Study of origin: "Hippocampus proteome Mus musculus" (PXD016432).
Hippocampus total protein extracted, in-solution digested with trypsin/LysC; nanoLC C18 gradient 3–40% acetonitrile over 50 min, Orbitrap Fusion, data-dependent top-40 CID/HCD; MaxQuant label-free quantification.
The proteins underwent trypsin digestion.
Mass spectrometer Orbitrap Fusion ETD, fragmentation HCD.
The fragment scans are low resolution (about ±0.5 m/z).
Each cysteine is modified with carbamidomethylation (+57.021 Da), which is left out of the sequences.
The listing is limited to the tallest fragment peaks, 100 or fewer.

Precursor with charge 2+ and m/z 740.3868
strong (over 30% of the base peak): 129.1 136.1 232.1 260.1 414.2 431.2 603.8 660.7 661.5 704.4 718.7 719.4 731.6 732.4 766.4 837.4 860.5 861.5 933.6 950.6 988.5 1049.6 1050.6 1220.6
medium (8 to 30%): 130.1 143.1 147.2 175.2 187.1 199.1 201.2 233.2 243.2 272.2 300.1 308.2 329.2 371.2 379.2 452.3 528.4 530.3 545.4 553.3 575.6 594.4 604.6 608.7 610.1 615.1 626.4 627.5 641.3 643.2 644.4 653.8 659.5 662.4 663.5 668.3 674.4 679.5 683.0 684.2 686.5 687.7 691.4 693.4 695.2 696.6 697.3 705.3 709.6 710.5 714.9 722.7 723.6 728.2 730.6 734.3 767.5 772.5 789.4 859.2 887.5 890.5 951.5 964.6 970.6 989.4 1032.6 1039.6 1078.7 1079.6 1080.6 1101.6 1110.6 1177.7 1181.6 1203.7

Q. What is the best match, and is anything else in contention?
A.
1. CVK(+43.01)VLAGQEYAAK: 0.85
2. none of these: 0.15

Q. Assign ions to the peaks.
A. 129.1 y1-18, 136.1 imm(Y), 147.2 y1, 201.2 y2-17, 232.1 a2, 260.1 b2, 272.2 y3-17, 414.2 b3-17, 431.2 b3, 452.3 y4, 530.3 b4, 626.4 b5-17, 660.7 y12^2+, 691.4 y6-18, 731.6 precursor-18^2+, 732.4 precursor-17^2+, 766.4 y7, 767.5 y7 M+1, 837.4 y8, 950.6 y9, 951.5 y9 M+1, 1032.6 y10-17, 1049.6 y10, 1050.6 y10 M+1, 1203.7 y11-17, 1220.6 y11

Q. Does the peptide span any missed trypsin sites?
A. The peptide contains none.

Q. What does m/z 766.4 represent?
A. That's y7 at m/z 766.4, in other words the last 7 residues (GQEYAAK), charge 1+.

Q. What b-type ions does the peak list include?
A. b2, b3 and b4.